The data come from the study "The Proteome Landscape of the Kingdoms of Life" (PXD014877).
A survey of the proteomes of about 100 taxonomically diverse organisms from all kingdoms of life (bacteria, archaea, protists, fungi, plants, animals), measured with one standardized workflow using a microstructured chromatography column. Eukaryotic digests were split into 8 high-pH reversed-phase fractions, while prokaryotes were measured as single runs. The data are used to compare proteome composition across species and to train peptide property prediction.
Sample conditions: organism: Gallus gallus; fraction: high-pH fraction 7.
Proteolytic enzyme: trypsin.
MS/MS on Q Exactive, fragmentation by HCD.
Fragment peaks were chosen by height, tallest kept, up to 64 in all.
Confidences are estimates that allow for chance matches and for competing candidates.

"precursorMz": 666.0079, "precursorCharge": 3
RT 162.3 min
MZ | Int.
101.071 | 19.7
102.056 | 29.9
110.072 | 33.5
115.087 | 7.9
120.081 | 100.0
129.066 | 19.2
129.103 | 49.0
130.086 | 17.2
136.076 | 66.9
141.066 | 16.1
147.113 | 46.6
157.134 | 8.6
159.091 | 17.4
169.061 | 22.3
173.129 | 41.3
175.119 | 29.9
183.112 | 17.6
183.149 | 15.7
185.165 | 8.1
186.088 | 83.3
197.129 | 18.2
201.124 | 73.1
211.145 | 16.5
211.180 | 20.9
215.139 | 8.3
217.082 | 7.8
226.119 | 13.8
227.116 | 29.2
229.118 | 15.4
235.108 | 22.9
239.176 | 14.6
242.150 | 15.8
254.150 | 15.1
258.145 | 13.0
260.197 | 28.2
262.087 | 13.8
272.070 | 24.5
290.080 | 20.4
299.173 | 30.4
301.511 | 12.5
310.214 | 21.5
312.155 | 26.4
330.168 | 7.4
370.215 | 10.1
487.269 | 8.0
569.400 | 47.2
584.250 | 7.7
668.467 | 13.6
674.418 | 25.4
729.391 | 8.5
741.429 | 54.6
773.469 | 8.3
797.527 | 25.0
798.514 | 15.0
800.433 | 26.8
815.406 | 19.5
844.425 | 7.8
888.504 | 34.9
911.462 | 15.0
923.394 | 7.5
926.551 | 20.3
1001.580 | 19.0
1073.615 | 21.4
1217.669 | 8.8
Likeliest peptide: ANIAYENM[Oxidation]FEEVPIVIK
Confidence: firm
Other contenders: none close
Formula: C91H142N20O28S
Bond coverage: 10 of 16
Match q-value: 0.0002
Protein's organism: Gallus gallus
Measured neutral mass: 1995.002 Da
Order not shown by the fragments: A1-N2, Y5-M8, P13-V15
Ions assigned: [(147.11, "y1"), (260.20, "y2"), (569.40, "y5"), (668.47, "y6"), (797.53, "y7"), (926.55, "y8"), (1073.62, "y9"), (186.09, "b2"), (299.17, "b3"), (370.22, "b4"), (923.39, "b8"), (129.10, "y1-H2O"), (130.09, "y1-NH3"), (169.06, "b2-NH3"), (310.21, "internal VPI"), (102.06, "E immonium"), (120.08, "F immonium"), (136.08, "Y immonium")]